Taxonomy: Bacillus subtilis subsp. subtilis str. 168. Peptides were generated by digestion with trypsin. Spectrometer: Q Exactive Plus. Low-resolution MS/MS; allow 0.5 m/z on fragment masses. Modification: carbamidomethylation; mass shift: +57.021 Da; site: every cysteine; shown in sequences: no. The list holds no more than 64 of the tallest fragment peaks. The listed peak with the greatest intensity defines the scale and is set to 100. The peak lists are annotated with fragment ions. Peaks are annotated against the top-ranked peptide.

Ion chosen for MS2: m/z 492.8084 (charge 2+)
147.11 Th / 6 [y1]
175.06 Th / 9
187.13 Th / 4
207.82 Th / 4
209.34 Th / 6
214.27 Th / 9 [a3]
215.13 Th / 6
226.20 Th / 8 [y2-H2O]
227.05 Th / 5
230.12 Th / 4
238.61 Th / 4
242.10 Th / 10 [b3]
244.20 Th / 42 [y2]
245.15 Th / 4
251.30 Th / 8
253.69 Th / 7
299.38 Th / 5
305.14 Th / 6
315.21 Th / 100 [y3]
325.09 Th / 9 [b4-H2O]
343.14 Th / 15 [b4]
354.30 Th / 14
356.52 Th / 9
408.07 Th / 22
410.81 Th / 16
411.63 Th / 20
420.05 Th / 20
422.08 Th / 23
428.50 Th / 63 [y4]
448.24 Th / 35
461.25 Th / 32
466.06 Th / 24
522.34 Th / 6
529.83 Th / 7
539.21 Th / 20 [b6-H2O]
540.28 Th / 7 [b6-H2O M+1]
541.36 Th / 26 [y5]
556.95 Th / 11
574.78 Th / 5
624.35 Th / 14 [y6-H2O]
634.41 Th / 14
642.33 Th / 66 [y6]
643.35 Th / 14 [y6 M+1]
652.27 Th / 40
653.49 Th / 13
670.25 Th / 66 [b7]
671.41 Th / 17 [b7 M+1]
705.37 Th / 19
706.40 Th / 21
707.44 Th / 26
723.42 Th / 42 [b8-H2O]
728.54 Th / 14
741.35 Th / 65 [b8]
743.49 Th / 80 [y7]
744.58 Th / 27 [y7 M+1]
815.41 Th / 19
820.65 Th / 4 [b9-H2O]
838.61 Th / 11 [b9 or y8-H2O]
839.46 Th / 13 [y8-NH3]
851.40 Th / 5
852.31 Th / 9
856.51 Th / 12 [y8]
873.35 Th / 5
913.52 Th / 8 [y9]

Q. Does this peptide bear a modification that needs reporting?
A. No modification to report.

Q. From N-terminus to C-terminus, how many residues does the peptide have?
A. Residues: 10.

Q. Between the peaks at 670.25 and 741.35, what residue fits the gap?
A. A difference of 71.10 is observed; it matches alanine (A), residue mass 71.04.

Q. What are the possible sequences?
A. AGLTTIIAPK
How sure: 99%

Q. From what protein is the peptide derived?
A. Lon protease 1 (lon1, P37945), residues 727 to 736.

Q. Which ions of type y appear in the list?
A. y1, y2, y3, y4, y5, y6, y7, y8 and y9.